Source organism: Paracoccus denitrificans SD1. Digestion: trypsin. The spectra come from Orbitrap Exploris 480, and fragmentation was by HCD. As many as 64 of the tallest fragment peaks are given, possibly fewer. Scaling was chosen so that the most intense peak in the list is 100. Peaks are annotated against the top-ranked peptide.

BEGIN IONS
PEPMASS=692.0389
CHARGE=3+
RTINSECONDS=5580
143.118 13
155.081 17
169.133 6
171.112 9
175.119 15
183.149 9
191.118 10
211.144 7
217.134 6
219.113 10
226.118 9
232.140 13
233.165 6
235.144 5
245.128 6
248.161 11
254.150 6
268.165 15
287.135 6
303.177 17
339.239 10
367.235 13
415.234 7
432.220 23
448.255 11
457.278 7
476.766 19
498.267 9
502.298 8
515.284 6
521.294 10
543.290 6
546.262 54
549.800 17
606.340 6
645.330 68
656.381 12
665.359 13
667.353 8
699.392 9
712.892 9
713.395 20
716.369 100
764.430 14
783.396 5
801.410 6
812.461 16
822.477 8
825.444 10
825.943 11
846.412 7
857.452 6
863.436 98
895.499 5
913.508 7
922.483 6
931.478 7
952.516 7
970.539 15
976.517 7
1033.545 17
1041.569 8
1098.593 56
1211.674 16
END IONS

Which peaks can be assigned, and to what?
y_1 +R	175.12
y_2 +G	232.14
y_3 +A	303.18
y_4 +E	432.22
y_5 +N	546.26
y_6 +V	645.33
y_7 +A	716.37
y_8 +F	863.44
y_9 +L	976.52
y_10 +G	1033.55
b_2 +LP	211.14
b_4 +FV	457.28
b_6 +AQ	656.38
b_7 +G	713.40
b_8 +V	812.46
b_9 +T	913.51
b_10 +G	970.54
b_11 +A	1041.57
b_12 +G	1098.59
b_13 +L	1211.67
y_8-NH3	846.41
b_9-H2O	895.50
b_10-H2O	952.52
a_2	183.15
int(VA-CO)	143.12
int(VA)	171.11
int(FA-CO)	191.12
int(PF-CO)	217.13
int(FA)	219.11
int(PF)	245.13
int(TGAG)	287.14
int(PFVA)	415.23
int(PFVAQ)	543.29

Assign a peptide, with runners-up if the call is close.
LPFVAQGVTGAGLFAVNEAGR
Probability: 0.98
Probable second peptide in the scan: VGSTIGGAPTVVNGVVYVLDR (3+), giving y_4 502.30, b_6 515.28, y_5 665.36, y_6 764.43